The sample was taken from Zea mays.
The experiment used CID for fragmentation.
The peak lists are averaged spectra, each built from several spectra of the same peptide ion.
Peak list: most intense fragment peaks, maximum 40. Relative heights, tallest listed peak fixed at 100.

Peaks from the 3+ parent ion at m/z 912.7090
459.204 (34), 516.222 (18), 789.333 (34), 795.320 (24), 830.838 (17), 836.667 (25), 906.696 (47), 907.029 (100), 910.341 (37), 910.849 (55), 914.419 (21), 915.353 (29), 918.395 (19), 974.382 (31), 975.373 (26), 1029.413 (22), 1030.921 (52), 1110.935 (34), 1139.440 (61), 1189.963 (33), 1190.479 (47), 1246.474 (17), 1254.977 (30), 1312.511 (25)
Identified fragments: 795.320 = y8, 1029.413 = y10 +SF, 910.341 = y16²⁺, 974.382 = y17²⁺ +Q, 1030.921 = y18²⁺ +L, 1110.935 = y19²⁺ +C[+57.0215], 1139.440 = y20²⁺ +G, 1189.963 = y21²⁺ +T, 836.667 = y22³⁺ +E, 459.204 = b4, 516.222 = b5 +G, 789.333 = b7 +C[+57.0215]L, 906.696 = p-H2O³⁺, 907.029 = p-NH3³⁺, 910.849 = y16²⁺ M+1, 1190.479 = y21²⁺ M+1
Likeliest peptide: IDETGC[+57.0215]LQC[+57.0215]SYHGWSFDGSGAC[+57.0215]TK
Probability: 90%
Modifications: carbamidomethylation on C6, carbamidomethylation on C9 and carbamidomethylation on C22
Molecular formula: C114H166N32O41S3
Explained intensity: 78%
Cleavages seen: 9 of 23
Stretches of unproven order: I1-D2, C9-W14, S15-F16, D17-K24